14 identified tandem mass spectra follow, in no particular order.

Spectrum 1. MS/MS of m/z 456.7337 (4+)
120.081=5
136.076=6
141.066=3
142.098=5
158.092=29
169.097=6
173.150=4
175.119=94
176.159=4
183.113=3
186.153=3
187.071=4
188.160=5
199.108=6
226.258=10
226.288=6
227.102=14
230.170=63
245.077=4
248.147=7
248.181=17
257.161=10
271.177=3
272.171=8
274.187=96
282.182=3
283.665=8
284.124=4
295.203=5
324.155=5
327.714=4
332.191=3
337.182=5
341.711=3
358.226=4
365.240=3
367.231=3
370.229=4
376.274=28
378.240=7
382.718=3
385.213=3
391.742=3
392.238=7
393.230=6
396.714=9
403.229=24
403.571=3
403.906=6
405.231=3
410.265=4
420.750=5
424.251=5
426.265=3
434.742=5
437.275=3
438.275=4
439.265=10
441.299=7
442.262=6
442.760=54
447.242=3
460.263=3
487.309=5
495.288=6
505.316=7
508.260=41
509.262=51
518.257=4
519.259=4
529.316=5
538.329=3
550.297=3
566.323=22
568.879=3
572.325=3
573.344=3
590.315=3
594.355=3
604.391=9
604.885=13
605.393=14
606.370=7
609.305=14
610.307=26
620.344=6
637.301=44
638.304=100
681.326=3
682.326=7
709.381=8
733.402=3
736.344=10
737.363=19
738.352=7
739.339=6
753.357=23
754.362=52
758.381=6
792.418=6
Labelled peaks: y(1) +K[TMT6plex] 376.274 | y(2) +E 505.316 | y(3) +D 620.344 | b(3) +[TMT6plex]-AHG 495.288 | b(3)++ 248.147 | b(4) +A 566.323 | b(4)++ 283.665 | b(5)++ +P 332.191 | b(6) +E 792.418 | b(6)++ 396.714 | y(2)-H2O 487.309 | y(12)-H2O++ 753.357 | a(2) 410.265 | a(4) 538.329 | cleaved tag 230.170
Assignment: [TMT6plex]-AHGAPEPEGEDEK[TMT6plex]
Probability: 90%
Theoretical neutral mass: 1822.9103 Da
Bonds covered: 7 of 12
Precursor neutral mass: 1822.906 Da

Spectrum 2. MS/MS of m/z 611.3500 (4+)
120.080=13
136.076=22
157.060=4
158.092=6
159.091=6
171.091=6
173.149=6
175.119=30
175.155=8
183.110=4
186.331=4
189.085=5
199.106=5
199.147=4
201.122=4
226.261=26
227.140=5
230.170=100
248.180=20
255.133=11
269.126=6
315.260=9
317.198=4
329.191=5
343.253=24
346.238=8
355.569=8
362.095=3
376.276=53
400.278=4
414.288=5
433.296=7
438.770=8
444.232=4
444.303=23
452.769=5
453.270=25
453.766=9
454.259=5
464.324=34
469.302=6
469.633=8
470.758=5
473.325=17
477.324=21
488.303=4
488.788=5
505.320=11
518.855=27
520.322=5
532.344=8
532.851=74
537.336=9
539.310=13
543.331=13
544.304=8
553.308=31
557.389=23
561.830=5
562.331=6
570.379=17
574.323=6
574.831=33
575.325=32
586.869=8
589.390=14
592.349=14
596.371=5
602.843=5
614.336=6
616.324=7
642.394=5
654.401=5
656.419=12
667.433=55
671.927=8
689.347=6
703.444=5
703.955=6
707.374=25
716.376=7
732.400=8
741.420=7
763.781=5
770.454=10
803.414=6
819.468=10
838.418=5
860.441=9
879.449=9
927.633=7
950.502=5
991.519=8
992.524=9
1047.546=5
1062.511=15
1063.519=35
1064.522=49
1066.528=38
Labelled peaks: y(1) +K[TMT6plex] 376.276 | y(2) +T 477.324 | y(3) +D 592.349 | y(4) +D 707.374 | b(4) 927.633 | b(4)++ 464.324 | b(5)++ +H 532.851 | b(5)+++ 355.569 | b(6)++ +I 589.390 | b(8)++ +LD 703.444 | b(8)+++ 469.302 | y(3)-NH3 575.325 | cleaved tag 230.170 | b(8)+++ iso1 469.633
Assignment: [TMT6plex]-K[TMT6plex]LLNHILDNSEDDTK[TMT6plex]
Probability: 98%
Theoretical neutral mass: 2441.3734 Da
Bonds covered: 8 of 14
Precursor neutral mass: 2441.371 Da

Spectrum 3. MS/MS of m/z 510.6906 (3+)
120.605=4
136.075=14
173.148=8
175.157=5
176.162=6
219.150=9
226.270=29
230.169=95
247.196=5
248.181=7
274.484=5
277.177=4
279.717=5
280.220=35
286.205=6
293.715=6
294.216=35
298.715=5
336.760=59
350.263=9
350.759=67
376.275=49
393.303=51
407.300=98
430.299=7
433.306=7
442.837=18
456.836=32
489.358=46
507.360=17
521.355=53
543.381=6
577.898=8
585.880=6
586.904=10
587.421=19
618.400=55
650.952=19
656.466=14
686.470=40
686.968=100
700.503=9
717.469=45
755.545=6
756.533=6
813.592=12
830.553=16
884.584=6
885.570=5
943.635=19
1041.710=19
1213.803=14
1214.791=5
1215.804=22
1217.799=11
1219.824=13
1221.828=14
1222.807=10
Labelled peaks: y(1) +K[TMT6plex] 376.275 | y(2) +L 489.358 | y(3) +E 618.400 | y(4) +V 717.469 | y(5) +L 830.553 | y(6) +L 943.635 | b(1) +[TMT6plex]-K[TMT6plex] 587.421 | b(1)++ 294.216 | b(2) +L 700.503 | b(2)++ 350.759 | b(3) +L 813.592 | b(3)++ 407.300 | b(4)++ +V 456.836 | b(5) +E 1041.710 | b(5)++ 521.355 | b(6)++ +L 577.898 | cleaved tag 230.169
Assignment: [TMT6plex]-K[TMT6plex]LLVELK[TMT6plex]
Probability: 99%
Theoretical neutral mass: 1529.0525 Da
Bonds covered: 6 of 6
Precursor neutral mass: 1529.050 Da

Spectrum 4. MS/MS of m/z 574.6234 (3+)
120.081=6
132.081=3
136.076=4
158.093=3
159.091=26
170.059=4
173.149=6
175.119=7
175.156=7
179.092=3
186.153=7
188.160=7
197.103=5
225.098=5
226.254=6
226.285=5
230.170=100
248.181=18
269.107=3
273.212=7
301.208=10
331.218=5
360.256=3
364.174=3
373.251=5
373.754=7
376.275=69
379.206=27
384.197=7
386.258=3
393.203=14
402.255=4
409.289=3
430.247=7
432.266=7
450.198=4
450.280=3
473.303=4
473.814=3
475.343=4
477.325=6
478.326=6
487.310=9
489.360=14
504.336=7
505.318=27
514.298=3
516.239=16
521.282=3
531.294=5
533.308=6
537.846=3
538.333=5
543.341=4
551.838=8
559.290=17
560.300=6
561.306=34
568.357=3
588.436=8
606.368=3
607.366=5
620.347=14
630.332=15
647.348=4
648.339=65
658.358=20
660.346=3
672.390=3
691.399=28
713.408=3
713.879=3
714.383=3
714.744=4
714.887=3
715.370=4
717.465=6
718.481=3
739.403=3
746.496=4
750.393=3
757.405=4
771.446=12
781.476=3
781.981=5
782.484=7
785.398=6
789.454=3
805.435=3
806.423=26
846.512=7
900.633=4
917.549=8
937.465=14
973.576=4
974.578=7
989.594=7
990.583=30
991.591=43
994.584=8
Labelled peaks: y(1) +K[TMT6plex] 376.275 | y(2) +E 505.318 | y(3) +W 691.399 | y(4) +D 806.423 | y(5) +M 937.465 | b(1) +[TMT6plex]-T 331.218 | b(2) +T 432.266 | b(3) +E 561.306 | b(4) +S 648.339 | b(5) +H 785.398 | b(5)++ 393.203 | b(7)++ +MD 516.239 | y(2)-H2O 487.310 | b(4)-H2O 630.332 | b(5)-H2O++ 384.197 | a(3) 533.308 | a(4) 620.347 | a(5) 757.405 | imm(W) 159.091 | cleaved tag 230.170
Assignment: [TMT6plex]-TTESHMDWEK[TMT6plex]
Probability: 99%
Theoretical neutral mass: 1720.8496 Da
Bonds covered: 9 of 9
Precursor neutral mass: 1720.848 Da

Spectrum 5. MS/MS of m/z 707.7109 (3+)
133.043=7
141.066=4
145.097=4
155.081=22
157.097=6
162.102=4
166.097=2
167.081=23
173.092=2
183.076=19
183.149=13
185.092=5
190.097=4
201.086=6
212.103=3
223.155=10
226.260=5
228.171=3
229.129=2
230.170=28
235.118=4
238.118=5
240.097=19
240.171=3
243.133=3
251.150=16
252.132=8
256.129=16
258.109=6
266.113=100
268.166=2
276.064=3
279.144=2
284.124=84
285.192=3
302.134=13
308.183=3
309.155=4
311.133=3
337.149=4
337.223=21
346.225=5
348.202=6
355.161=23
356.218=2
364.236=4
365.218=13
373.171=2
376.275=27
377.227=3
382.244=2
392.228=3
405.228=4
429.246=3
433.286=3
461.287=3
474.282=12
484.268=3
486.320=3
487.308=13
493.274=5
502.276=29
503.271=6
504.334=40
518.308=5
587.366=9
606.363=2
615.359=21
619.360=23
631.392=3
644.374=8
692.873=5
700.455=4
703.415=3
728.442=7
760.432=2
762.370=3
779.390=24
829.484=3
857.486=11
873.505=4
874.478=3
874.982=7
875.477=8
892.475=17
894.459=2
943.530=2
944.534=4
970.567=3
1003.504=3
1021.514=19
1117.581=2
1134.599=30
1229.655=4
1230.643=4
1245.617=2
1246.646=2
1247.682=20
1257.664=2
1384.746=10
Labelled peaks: y(1) +K[TMT6plex] 376.275 | y(2) +Q 504.334 | y(3) +D 619.360 | y(4) +C[Carbamidomethyl] 779.390 | y(5) +L 892.475 | y(6) +E 1021.514 | y(7) +L 1134.599 | y(8) +L 1247.682 | y(9) +H 1384.746 | y(9)++ 692.873 | y(13)++ 874.982 | b(2) +[Acetyl]-GT 201.086 | b(3) +T 302.134 | b(4) +A 373.171 | b(12) 1229.655 | y(2)-H2O 486.320 | y(2)-NH3 487.308 | y(4)-NH3 762.370 | y(6)-H2O 1003.504 | y(7)-NH3 1117.581 | b(2)-H2O 183.076 | b(3)-H2O 284.124 | b(4)-H2O 355.161 | a(2) 173.092 | int. PG 155.081 | int. IH-CO 223.155 | int. LE 243.133 | int. IH 251.150 | int. PGP 252.132 | int. GPI 268.166 | int. C[Carbamidomethyl]D 276.064 | int. PIH 348.202 | int. LLE 356.218 | int. IHL 364.236 | int. PGPI 365.218 | int. PIHL 461.287 | int. HLLE 493.274 | int. PGPIH 502.276 | int. PGPIHL 615.359 | int. PIHLLE 703.415 | imm(C(cam)) 133.043 | cleaved tag 230.170 | y(13)++ iso1 875.477
Assignment: [Acetyl]-GTTAPGPIHLLELC[Carbamidomethyl]DQK[TMT6plex]
Probability: 99%
Theoretical neutral mass: 2120.1139 Da
Bonds covered: 12 of 16
Precursor neutral mass: 2120.111 Da

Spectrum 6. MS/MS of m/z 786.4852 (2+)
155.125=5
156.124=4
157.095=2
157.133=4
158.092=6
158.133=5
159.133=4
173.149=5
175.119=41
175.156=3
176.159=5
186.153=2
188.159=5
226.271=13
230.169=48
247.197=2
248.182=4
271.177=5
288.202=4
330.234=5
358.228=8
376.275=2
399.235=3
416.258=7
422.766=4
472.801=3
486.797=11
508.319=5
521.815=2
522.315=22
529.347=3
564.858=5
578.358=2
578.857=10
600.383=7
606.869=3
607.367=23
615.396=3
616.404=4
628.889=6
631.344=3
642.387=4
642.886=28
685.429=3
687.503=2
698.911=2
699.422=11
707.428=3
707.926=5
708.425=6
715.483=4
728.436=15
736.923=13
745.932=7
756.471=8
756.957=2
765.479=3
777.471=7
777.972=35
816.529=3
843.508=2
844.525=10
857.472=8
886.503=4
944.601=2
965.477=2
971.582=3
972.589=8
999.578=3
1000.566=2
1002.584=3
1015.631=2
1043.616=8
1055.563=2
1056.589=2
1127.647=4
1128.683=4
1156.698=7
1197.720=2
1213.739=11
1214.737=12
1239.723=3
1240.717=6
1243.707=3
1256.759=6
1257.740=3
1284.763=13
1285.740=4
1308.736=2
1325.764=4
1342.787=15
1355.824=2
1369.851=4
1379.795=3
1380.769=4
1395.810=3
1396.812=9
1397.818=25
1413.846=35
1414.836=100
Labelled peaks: y(1) +R 175.119 | y(2) +I 288.202 | y(4) +GA 416.258 | y(5) +I 529.347 | y(6) +A 600.383 | y(7) +Q 728.436 | y(8) +E 857.472 | y(9) +K[TMT6plex] 1214.737 | b(1) +[TMT6plex]-Q 358.228 | b(2) +K[TMT6plex] 715.483 | b(3) +E 844.525 | b(4) +Q 972.589 | b(5) +A 1043.616 | b(5)++ 522.315 | b(6) +I 1156.698 | b(6)++ 578.857 | b(7) +G 1213.739 | b(7)++ 607.367 | b(8) +A 1284.763 | b(8)++ 642.886 | b(9)++ +I 699.422 | y(1)-NH3 158.092 | y(2)-NH3 271.177 | y(4)-NH3 399.235 | y(9)-NH3 1197.720 | a(1) 330.234 | a(3) 816.529 | a(5) 1015.631 | parent-H2O++ 777.471 | parent-NH3++ 777.972 | cleaved tag 230.169
Assignment: [TMT6plex]-QK[TMT6plex]EQAIGAIR
Probability: 99%
Theoretical neutral mass: 1570.9561 Da
Bonds covered: 9 of 9
Precursor neutral mass: 1570.956 Da

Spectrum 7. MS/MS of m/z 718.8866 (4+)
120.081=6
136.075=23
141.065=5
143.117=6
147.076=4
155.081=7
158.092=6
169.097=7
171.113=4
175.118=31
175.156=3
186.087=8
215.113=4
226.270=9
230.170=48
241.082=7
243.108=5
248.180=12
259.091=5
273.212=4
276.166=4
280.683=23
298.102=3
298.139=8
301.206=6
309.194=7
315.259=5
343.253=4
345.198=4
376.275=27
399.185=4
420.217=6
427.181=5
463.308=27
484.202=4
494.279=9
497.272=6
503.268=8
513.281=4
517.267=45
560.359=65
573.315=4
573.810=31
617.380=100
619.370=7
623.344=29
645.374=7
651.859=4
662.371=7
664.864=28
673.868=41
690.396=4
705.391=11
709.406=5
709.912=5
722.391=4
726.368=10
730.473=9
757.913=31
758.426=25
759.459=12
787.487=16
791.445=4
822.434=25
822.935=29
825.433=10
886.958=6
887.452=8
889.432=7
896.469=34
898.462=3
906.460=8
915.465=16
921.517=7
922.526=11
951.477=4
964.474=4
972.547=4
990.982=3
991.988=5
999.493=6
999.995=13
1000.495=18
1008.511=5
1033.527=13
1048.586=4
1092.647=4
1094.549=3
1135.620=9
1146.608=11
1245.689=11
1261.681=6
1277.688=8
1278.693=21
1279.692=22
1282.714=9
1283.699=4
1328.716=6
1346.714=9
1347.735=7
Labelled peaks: y(1) +K[TMT6plex] 376.275 | y(2) +S 463.308 | y(3) +P 560.359 | y(3)++ 280.683 | y(4) +G 617.380 | y(4)++ 309.194 | y(6) +GL 787.487 | b(2) +[TMT6plex]-YT 494.279 | b(4) +PA 662.371 | b(5) +Y 825.433 | b(6) +A 896.469 | b(7) +H 1033.527 | b(7)++ 517.267 | b(8) +L 1146.608 | b(8)++ 573.810 | b(9) +V 1245.689 | b(9)++ 623.344 | b(10)++ +T 673.868 | b(11)++ +P 722.391 | b(12)++ +A 757.913 | b(13)++ +E 822.434 | b(14)++ +E 886.958 | b(15)++ +G 915.465 | b(10)-H2O 1328.716 | b(10)-H2O++ 664.864 | b(15)-H2O++ 906.460 | int. GL-CO 143.117 | int. GP 155.081 | int. PA 169.097 | int. GL 171.113 | int. GAG 186.087 | int. EE-H2O 241.082 | int. GAGG 243.108 | int. EE 259.091 | int. PAE 298.139 | int. TPAE 399.185 | int. PAEE 427.181 | int. PAEEG 484.202 | imm(Y) 136.075 | cleaved tag 230.170 | b(13)++ iso1 822.935 | b(14)++ iso1 887.452
Assignment: [TMT6plex]-YTPAYAHLVTPAEEGAGGAGLGPSK[TMT6plex]
Probability: 99%
Theoretical neutral mass: 2871.5173 Da
Bonds covered: 18 of 24
Precursor neutral mass: 2871.517 Da

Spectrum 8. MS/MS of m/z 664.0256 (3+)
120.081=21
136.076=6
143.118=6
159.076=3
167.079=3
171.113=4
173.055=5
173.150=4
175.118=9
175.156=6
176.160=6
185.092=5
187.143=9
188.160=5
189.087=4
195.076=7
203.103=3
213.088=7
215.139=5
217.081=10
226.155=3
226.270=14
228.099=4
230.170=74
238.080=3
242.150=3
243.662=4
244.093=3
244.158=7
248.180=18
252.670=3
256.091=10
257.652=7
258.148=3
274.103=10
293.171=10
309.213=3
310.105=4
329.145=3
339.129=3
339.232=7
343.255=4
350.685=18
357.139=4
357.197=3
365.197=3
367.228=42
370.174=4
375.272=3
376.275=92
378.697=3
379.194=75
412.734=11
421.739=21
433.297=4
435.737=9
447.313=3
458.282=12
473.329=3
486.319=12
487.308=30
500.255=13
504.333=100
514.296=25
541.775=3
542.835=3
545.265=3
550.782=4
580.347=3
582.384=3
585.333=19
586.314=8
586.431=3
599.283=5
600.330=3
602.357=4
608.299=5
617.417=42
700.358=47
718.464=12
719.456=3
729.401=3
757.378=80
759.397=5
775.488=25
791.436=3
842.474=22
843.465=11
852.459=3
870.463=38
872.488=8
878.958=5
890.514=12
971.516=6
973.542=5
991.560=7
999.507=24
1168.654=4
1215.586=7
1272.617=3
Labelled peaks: y(1) +K[TMT6plex] 376.275 | y(2) +Q 504.333 | y(2)++ 252.670 | y(3) +L 617.417 | y(3)++ 309.213 | y(4) +T 718.464 | y(5) +G 775.488 | y(6) +D 890.514 | y(7) +T 991.560 | b(1) +[TMT6plex]-H 367.228 | b(2) +F 514.296 | b(2)++ 257.652 | b(3) +A 585.333 | b(3)++ 293.171 | b(4) +D 700.358 | b(4)++ 350.685 | b(5) +G 757.378 | b(5)++ 379.194 | b(6) +L 870.463 | b(6)++ 435.737 | b(7) +E 999.507 | b(7)++ 500.255 | b(8)++ +T 550.782 | b(9) +D 1215.586 | b(9)++ 608.299 | y(2)-NH3 487.308 | y(2)-NH3++ 244.158 | y(7)-H2O 973.542 | b(6)-H2O 852.459 | b(8)-H2O++ 541.775 | b(9)-H2O++ 599.283 | a(1) 339.232 | a(6) 842.474 | a(7) 971.516 | int. GL-CO 143.118 | int. GT 159.076 | int. GL 171.113 | int. DG 173.055 | int. TL-CO 187.143 | int. TD-CO 189.087 | int. TL 215.139 | int. TD 217.081 | int. LQ 242.150 | int. ADG 244.093 | int. TDG-H2O 256.091 | int. TDG 274.103 | imm(F) 120.081 | cleaved tag 230.170
Assignment: [TMT6plex]-HFADGLETDGTLQK[TMT6plex]
Probability: 99%
Theoretical neutral mass: 1989.0573 Da
Bonds covered: 13 of 13
Precursor neutral mass: 1989.055 Da

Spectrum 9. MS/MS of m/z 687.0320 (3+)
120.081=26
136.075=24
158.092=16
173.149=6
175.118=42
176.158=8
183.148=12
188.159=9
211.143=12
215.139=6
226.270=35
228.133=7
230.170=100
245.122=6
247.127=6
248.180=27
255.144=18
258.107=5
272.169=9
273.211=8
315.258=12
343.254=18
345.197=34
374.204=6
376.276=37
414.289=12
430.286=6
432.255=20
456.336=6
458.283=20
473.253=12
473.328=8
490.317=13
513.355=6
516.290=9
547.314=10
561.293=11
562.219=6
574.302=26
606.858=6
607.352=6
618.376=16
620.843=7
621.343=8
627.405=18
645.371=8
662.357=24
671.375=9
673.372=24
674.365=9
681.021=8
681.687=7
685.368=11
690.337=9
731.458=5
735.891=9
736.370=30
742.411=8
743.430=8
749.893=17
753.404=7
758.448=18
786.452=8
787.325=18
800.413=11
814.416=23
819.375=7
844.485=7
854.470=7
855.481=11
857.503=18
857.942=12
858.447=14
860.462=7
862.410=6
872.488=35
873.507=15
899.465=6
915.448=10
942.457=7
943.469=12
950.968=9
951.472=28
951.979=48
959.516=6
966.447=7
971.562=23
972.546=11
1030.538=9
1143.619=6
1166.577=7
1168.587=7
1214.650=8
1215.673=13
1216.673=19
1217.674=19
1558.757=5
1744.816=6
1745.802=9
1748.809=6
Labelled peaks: y(1) +R 175.118 | y(4) +LGS 432.255 | y(5) +E 561.293 | y(6) +E 690.337 | y(7) +E 819.375 | y(8) +F 966.447 | y(9)++ +K[TMT6plex] 662.357 | y(12)++ +LYD 857.942 | b(1) +[TMT6plex]-D 345.197 | b(2) +L 458.283 | b(3) +Y 621.343 | b(4) +D 736.370 | b(5)++ +K[TMT6plex] 547.314 | b(6)++ +F 620.843 | b(7)++ +E 685.368 | b(8)++ +E 749.893 | b(9)++ +E 814.416 | b(11)++ +LG 899.465 | y(1)-NH3 158.092 | y(2)-NH3 245.122 | a(2) 430.286 | parent-H2O+++ 681.021 | imm(F) 120.081 | imm(Y) 136.075 | cleaved tag 230.170 | y(12)++ iso1 858.447
Assignment: [TMT6plex]-DLYDK[TMT6plex]FEEELGSR
Probability: 99%
Theoretical neutral mass: 2058.0675 Da
Bonds covered: 11 of 12
Precursor neutral mass: 2058.074 Da

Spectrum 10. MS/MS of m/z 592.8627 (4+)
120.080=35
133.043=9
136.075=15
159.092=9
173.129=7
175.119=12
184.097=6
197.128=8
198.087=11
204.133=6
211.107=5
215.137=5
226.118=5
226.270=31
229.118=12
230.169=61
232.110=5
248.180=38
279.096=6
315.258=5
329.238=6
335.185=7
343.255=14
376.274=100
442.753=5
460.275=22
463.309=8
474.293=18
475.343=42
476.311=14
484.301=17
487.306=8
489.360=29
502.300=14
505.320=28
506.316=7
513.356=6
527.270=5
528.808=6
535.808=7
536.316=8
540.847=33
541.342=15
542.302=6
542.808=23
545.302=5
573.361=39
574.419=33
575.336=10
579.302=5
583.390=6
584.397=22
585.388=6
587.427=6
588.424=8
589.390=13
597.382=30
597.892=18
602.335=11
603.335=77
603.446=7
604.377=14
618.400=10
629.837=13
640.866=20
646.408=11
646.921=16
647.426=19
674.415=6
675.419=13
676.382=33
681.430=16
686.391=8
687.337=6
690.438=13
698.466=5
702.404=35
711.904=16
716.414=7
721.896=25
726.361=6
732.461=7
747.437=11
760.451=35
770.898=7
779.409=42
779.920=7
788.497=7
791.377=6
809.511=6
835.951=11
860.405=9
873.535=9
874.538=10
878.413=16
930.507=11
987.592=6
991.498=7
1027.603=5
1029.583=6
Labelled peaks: y(1) +K[TMT6plex] 376.274 | y(2) +E 505.320 | y(3) +L 618.400 | y(4) +E 747.437 | b(1) +[TMT6plex]-K[TMT6plex] 587.427 | b(5)++ 484.301 | b(6)++ +L 540.847 | b(7)++ +L 597.382 | b(8)++ +V 646.921 | b(9)++ +S 690.438 | y(2)-H2O 487.306 | b(9)-H2O++ 681.430 | cleaved tag 230.169 | b(8)++ iso1 647.426
Assignment: [TMT6plex]-K[TMT6plex]PPGELLVSLEELEK[TMT6plex]
Probability: 99%
Theoretical neutral mass: 2367.4233 Da
Bonds covered: 10 of 14
Precursor neutral mass: 2367.422 Da

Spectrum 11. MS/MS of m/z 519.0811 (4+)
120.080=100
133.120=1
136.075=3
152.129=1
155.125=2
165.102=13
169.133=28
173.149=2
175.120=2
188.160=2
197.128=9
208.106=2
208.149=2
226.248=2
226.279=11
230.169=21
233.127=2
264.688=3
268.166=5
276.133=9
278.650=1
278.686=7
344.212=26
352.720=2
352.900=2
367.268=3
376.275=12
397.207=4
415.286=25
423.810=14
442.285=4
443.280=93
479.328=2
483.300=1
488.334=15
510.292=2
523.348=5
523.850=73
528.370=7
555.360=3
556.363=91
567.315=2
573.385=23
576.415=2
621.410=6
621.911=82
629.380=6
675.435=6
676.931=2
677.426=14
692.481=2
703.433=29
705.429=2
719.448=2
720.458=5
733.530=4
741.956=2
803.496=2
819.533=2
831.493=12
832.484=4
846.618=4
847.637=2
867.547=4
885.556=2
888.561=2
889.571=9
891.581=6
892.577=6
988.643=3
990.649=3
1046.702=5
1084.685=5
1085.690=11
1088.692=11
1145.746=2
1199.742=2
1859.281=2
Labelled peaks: y(1) +K[TMT6plex] 376.275 | y(2) +K[TMT6plex] 733.530 | y(2)++ 367.268 | y(3) +L 846.618 | y(3)++ 423.810 | y(4)++ +E 488.334 | y(5) +A 1046.702 | y(5)++ 523.850 | y(6)++ +V 573.385 | y(7)++ +P 621.911 | b(1) +[TMT6plex]-N 344.212 | b(2) +V 443.280 | b(3) +I 556.363 | b(4) +F 703.433 | b(5) +Q 831.493 | y(4)-H2O++ 479.328 | y(8)-H2O++ 676.931 | y(8)-NH3++ 677.426 | a(2) 415.286 | a(3) 528.370 | a(4) 675.435 | a(5) 803.496 | int. PV-CO 169.133 | int. PV 197.128 | int. PVA 268.166 | int. FQ 276.133 | int. PVAE 397.207 | int. PVAEL 510.292 | int. PVAELK[TMT6plex] 867.547 | imm(F) 120.080 | cleaved tag 230.169
Assignment: [TMT6plex]-NVIFQPVAELK[TMT6plex]K[TMT6plex]
Probability: 99%
Theoretical neutral mass: 2072.2966 Da
Bonds covered: 11 of 11
Precursor neutral mass: 2072.295 Da

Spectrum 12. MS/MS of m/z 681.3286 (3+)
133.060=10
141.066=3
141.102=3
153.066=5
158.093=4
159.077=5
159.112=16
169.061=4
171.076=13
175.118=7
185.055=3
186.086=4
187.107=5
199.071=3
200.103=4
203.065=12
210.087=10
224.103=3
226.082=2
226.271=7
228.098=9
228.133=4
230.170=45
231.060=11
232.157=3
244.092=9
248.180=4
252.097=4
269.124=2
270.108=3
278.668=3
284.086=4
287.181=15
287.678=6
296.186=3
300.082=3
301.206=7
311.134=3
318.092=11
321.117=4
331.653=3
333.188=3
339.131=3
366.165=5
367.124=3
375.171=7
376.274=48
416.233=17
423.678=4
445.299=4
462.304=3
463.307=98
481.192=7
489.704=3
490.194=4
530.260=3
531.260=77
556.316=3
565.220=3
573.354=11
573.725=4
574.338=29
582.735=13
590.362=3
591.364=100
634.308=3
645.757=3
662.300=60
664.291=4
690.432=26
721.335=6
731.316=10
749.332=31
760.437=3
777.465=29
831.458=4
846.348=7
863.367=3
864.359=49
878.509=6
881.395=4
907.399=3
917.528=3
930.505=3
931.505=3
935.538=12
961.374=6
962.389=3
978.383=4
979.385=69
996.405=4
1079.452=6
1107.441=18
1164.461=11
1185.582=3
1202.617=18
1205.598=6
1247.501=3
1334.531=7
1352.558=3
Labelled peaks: y(1) +K[TMT6plex] 376.274 | y(2) +S 463.307 | y(2)++ 232.157 | y(3) +Q 591.364 | y(3)++ 296.186 | y(4) +V 690.432 | y(5) +S 777.465 | y(6) +T 878.509 | y(7) +G 935.538 | b(1) +[TMT6plex]-A 301.206 | b(2) +D 416.233 | b(3) +D 531.260 | b(4) +M 662.300 | b(5) +S 749.332 | b(6) +D 864.359 | b(7) +D 979.385 | b(8) +Q 1107.441 | b(9) +G 1164.461 | y(2)-H2O 445.299 | y(3)-H2O 573.354 | y(3)-NH3 574.338 | y(3)-H2O++ 287.181 | y(5)-NH3 760.437 | y(7)-H2O 917.528 | b(5)-H2O 731.316 | b(6)-H2O 846.348 | b(7)-H2O 961.374 | b(10)-H2O 1247.501 | b(11)-H2O 1334.531 | a(4) 634.308 | a(5) 721.335 | a(8) 1079.452 | int. GT-H2O 141.066 | int. QG-CO 158.093 | int. GT 159.077 | int. SV-CO 159.112 | int. SD-H2O 185.055 | int. QG 186.086 | int. SV 187.107 | int. SD 203.065 | int. VQ 228.133 | int. DD 231.060 | int. DQ 244.092 | int. SDD-H2O 300.082 | int. SDD 318.092 | cleaved tag 230.170
Assignment: [TMT6plex]-ADDMSDDQGTSVQSK[TMT6plex]
Probability: 99%
Theoretical neutral mass: 2040.9676 Da
Bonds covered: 14 of 14
Precursor neutral mass: 2040.964 Da

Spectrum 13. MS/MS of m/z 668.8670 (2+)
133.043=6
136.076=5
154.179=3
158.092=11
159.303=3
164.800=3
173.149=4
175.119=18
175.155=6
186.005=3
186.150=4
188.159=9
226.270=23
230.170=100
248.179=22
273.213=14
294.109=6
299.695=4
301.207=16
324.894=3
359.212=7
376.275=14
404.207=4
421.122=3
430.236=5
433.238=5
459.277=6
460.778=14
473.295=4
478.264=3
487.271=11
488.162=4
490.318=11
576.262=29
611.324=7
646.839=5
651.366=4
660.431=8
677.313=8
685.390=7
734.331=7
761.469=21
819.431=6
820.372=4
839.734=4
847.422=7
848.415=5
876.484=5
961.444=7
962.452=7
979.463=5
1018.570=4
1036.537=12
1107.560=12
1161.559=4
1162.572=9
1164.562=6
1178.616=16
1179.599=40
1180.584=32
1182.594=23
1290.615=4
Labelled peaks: y(1) +K[TMT6plex] 376.275 | y(2) +N 490.318 | y(4) +GL 660.431 | y(5) +T 761.469 | y(6) +D 876.484 | y(7) +C[Carbamidomethyl] 1036.537 | b(1) +[TMT6plex]-A 301.207 | b(3) +C[Carbamidomethyl]D 576.262 | b(4) +T 677.313 | b(5) +G 734.331 | b(6) +L 847.422 | b(7) +N 961.444 | y(2)-NH3 473.295 | y(6)-NH3++ 430.236 | a(1) 273.213 | a(2) 433.238 | imm(C(cam)) 133.043 | cleaved tag 230.170 | b(7) iso1 962.452
Assignment: [TMT6plex]-AC[Carbamidomethyl]DTGLNK[TMT6plex]
Probability: 99%
Theoretical neutral mass: 1335.7222 Da
Bonds covered: 7 of 7
Precursor neutral mass: 1335.719 Da

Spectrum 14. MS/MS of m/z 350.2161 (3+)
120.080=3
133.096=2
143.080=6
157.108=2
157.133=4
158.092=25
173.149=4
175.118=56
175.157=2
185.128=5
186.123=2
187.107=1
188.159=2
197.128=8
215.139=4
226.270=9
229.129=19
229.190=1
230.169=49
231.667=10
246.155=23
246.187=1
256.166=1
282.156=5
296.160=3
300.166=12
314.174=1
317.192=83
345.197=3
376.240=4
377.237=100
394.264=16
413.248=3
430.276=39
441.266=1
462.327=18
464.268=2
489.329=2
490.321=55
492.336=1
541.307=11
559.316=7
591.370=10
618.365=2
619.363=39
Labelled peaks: y(1) +R 175.118 | y(2) +A 246.155 | y(3) +A 317.192 | y(4) +I 430.276 | y(5) +E 559.316 | b(1) +[TMT6plex]-F 377.237 | b(2) +I 490.321 | b(3) +E 619.363 | y(1)-H2O 157.108 | y(1)-NH3 158.092 | y(2)-NH3 229.129 | y(3)-NH3 300.166 | y(4)-NH3 413.248 | y(5)-H2O 541.307 | a(2) 462.327 | a(3) 591.370 | int. AA 143.080 | int. IA-CO 157.133 | int. IA 185.128 | int. IAA 256.166 | imm(F) 120.080 | cleaved tag 230.169
Assignment: [TMT6plex]-FIEIAAR
Probability: 99%
Theoretical neutral mass: 1047.6280 Da
Bonds covered: 6 of 6
Precursor neutral mass: 1047.626 Da

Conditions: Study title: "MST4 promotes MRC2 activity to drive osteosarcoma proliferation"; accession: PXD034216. The biological source of the sample is Homo sapiens. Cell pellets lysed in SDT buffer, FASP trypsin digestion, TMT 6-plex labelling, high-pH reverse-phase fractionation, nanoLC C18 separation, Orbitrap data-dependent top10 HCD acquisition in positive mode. Experimental condition: strain: SaOS-2; material: osteosarcoma cells; tmt mix: MST4 overexpression and empty vector control, three replicates each. For digestion, trypsin was used. The mass spectrometer used was Orbitrap Fusion, with HCD as the fragmentation method.